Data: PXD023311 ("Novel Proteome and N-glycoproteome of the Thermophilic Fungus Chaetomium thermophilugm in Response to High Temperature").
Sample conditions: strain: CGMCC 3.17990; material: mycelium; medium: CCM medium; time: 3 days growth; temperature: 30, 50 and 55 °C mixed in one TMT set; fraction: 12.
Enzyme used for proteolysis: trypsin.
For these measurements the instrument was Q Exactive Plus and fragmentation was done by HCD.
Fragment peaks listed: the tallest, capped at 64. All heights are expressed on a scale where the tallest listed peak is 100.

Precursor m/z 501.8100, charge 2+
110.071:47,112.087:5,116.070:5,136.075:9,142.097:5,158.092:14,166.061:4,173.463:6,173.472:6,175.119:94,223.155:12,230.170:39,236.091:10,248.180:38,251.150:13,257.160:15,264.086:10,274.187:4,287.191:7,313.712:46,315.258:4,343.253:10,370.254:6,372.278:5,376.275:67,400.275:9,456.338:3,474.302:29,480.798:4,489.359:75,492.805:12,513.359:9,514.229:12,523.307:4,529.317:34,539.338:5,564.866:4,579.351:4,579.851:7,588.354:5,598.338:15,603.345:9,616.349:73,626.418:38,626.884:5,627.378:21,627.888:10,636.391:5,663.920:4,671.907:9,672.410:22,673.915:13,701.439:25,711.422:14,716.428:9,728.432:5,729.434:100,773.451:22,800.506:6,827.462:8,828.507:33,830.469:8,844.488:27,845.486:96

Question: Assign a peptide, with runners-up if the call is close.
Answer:
1. [TMT6plex]-GLESLVR - firm, 99%

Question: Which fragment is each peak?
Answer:
| m/z | ion |
|---|---|
| 175.119 | y1 |
| 274.187 | y2 |
| 474.302 | y4 |
| 603.345 | y5 |
| 716.428 | y6 |
| 287.191 | b1 |
| 400.275 | b2 |
| 529.317 | b3 |
| 616.349 | b4 |
| 729.434 | b5 |
| 828.507 | b6 |
| 158.092 | y1-NH3 |
| 257.160 | y2-NH3 |
| 598.338 | b4-H2O |
| 711.422 | b5-H2O |
| 372.278 | a2 |
| 588.354 | a4 |
| 701.439 | a5 |
| 800.506 | a6 |
| 492.805 | p-H2O 2+ |
| 112.087 | imm R-NH3 |
| 230.170 | tag ion |

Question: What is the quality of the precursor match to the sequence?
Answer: Theory gives m/z 501.8109; the error is then -1.8 ppm.